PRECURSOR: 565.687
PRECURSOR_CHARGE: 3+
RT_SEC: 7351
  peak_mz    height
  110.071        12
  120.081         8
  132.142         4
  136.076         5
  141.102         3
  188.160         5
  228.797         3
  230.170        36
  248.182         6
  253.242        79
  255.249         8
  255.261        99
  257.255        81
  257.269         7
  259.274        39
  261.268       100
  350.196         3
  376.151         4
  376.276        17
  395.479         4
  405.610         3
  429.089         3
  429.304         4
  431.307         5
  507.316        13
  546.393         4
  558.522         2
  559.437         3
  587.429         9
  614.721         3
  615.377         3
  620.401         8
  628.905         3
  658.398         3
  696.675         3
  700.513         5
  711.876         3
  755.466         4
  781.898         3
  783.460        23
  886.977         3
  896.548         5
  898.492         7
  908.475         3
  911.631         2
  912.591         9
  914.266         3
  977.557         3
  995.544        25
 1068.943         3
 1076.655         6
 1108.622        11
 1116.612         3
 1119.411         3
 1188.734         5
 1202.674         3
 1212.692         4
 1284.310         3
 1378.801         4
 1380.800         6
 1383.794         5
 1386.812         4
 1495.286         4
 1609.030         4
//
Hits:
1. (tmt)-K(tmt)LPDYLMK(tmt)	99%
Mods: a TMT 6/10/11-plex tag on the N-terminus, a TMT 6/10/11-plex tag on K1 and a TMT 6/10/11-plex tag on K8; Formula: C71[13C]12H138N13[15N]3O18S; Theoretical neutral mass: 1694.0409 Da; Cleavages seen: 7 of 7; Protein match: Mitochondria-eating protein (MGAL_10B062570, A0A8B6BF25); Residues: 475-482; Precursor neutral mass: 1694.039 Da; Order not fixed by the main ion series: none
Fragment matches: tag ion (230.170) | y6 (995.544) | y4 (783.460) | y1 (376.276) | y2 (507.316) | y7 (1108.622) | b1 (587.429) | b4 (912.591) | y3 (620.401) | y5 (898.492) | Imm-Y (136.076) | b2 (700.513) | b6 (1188.734) | a1 (559.437)

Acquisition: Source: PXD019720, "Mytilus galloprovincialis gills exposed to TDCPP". The sample was taken from Mytilus galloprovincialis. Sample details: run type: fraction series; material: gills; mixed conditions: control, solvent control (acetone) and TDCPP 10 µg/L at 7 and 28 days; extract: high pH reversed-phase peptide fraction; fraction: fraction 7. The digestion used trypsin. Data acquired on LTQ Orbitrap Elite.